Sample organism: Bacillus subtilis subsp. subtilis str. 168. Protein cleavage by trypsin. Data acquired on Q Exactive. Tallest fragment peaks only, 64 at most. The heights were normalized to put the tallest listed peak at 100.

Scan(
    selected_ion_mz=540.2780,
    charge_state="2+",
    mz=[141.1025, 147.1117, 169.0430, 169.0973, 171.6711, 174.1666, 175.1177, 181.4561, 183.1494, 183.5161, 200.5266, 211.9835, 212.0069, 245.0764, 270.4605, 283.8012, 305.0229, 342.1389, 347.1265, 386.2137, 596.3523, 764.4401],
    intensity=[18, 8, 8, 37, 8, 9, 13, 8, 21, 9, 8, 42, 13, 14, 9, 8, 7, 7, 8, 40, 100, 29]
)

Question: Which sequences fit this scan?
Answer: EDAPAPIPNR
Posterior probability: 0.99

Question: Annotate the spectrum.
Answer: 141.1025 (int. AP-CO); 169.0973 (int. AP); 175.1177 (y1); 245.0764 (b2); 386.2137 (y3); 596.3523 (y5); 764.4401 (y7)

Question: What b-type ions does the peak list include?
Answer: b2.

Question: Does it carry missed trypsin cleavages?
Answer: The peptide contains none.

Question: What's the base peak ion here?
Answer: The peak at m/z 596.3523 is the ion y5, which here means the last 5 residues (PIPNR), charge 1+.

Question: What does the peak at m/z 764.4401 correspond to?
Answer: m/z 764.4401 is y7: the last 7 residues (PAPIPNR), charge 1+.